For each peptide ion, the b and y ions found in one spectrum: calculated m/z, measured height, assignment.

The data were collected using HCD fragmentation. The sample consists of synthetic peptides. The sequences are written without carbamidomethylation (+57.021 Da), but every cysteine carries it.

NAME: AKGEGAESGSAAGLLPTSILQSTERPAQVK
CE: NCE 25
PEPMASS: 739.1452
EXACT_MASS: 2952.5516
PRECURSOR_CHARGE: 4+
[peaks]
1299.654=400 <b_15>
1186.570=700 <b_14>
1073.486=400 <b_13>
1016.464=100 <b_12>
1005.073=300 <y_19^2+>
969.555=1000 <y_18^2+>
945.427=200 <b_11>
941.044=300 <y_17^2+>
884.502=1200 <y_16^2+>
874.390=100 <b_10>
827.960=9999 <y_15^2+>
779.433=300 <y_14^2+>
728.910=300 <y_13^2+>
650.331=800 <b_15^2+>
643.305=200 <b_7>
628.852=100 <y_11^2+>
593.789=1200 <b_14^2+>
590.004=600 <y_16^3+>
552.309=2400 <y_15^3+>
537.247=500 <b_13^2+>
514.262=100 <b_6>
508.736=200 <b_12^2+>
473.217=200 <b_11^2+>
//

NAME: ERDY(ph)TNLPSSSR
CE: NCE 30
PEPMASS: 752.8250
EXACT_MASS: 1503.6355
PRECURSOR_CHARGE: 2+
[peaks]
1330.531=200 <b_11>
1219.499=1500 <y_10>
1156.467=200 <b_9>
1104.472=1100 <y_9>
1069.435=200 <b_8>
972.382=3401 <b_7>
861.442=600 <y_8>
859.298=600 <b_6>
760.395=900 <y_7>
688.304=4499 <y_11^2+>
646.352=1100 <y_6>
644.208=200 <b_4>
533.268=9999 <y_5>
436.215=600 <y_4>
401.178=1000 <b_3>
349.183=400 <y_3>
286.151=800 <b_2>
262.151=400 <y_2>
175.119=1100 <y_1>
//

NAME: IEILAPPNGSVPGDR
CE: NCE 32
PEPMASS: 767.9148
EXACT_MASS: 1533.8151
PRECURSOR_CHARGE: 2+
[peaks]
1292.696=200 <y_13>
1179.612=700 <y_12>
1066.528=2099 <y_11>
995.490=9999 <y_10>
898.438=1100 <y_9>
801.385=300 <y_8>
687.342=300 <y_7>
543.289=100 <y_5>
540.339=300 <b_5>
533.767=100 <y_11^2+>
498.249=6899 <y_10^2+>
469.302=400 <b_4>
449.723=700 <y_9^2+>
444.220=1300 <y_4>
356.218=2600 <b_3>
243.134=3300 <b_2>
175.119=600 <y_1>
//

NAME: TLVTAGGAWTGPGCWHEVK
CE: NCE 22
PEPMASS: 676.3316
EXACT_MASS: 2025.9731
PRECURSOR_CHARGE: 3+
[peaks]
1170.536=300 <y_10>
1069.488=400 <y_9>
1012.467=200 <y_8>
906.928=9999 <y_17^2+>
858.393=200 <y_6>
857.394=7997 <y_16^2+>
806.870=2900 <y_15^2+>
771.351=3798 <y_14^2+>
742.841=600 <y_13^2+>
535.248=100 <y_9^2+>
486.292=200 <b_5>
415.255=300 <b_4>
314.207=1000 <b_3>
215.139=3601 <b_2>
147.113=100 <y_1>
//

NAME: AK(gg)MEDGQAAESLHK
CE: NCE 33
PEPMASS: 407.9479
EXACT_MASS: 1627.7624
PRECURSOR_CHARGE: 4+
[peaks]
1055.512=700 <y_10>
940.485=800 <y_9>
874.372=500 <b_7>
755.405=9198 <y_7>
746.314=900 <b_6>
689.292=900 <b_5>
684.367=9999 <y_6>
658.301=300 <y_12^2+>
613.330=9398 <y_5>
574.265=700 <b_4>
528.259=500 <y_10^2+>
484.288=7201 <y_4>
470.746=700 <y_9^2+>
445.223=3401 <b_3>
397.256=2099 <y_3>
378.206=1500 <y_7^2+>
373.661=400 <b_6^2+>
345.150=800 <b_5^2+>
342.687=2600 <y_6^2+>
314.182=3501 <b_2>
307.169=600 <y_5^2+>
284.172=9701 <y_2>
242.648=400 <y_4^2+>
147.113=2900 <y_1>
//

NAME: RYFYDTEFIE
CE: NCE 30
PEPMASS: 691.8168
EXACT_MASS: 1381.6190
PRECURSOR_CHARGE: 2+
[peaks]
1235.573=900 <b_9>
1122.489=8598 <b_8>
975.421=9999 <b_7>
846.378=800 <b_6>
745.330=1700 <b_5>
630.303=500 <b_4>
561.748=100 <b_8^2+>
488.214=200 <b_7^2+>
467.240=300 <b_3>
423.693=100 <b_6^2+>
408.213=200 <y_3>
261.145=2800 <y_2>
148.060=2600 <y_1>
//